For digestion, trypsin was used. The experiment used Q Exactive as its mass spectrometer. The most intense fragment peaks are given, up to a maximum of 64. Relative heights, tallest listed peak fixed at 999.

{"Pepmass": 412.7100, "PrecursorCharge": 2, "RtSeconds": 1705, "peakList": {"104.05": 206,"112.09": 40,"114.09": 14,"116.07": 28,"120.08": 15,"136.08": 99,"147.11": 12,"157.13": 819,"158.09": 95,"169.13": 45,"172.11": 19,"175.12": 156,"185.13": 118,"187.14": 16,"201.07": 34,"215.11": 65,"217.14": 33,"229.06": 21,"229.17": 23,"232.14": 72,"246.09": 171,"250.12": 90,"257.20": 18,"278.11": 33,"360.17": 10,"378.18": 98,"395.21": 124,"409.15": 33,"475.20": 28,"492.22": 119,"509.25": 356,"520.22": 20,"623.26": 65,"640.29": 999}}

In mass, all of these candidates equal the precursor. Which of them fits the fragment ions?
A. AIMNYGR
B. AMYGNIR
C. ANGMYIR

Answer: A
The b and y ion matches total 6 for A, 1 for B and 1 for C.

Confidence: near certain
Ion assignments: imm M at 104.05; imm R-NH3 at 112.09; imm Y at 136.08; a2 at 157.13; y1-NH3 at 158.09; y1 at 175.12; b2 at 185.13; y2-NH3 at 215.11; y2 at 232.14; int(MN) at 246.09; int(NY-CO) at 250.12; int(NY) at 278.11; y3-NH3 at 378.18; y3 at 395.21; int(MNY) at 409.15; y4-NH3 at 492.22; y4 at 509.25; y5-NH3 at 623.26; y5 at 640.29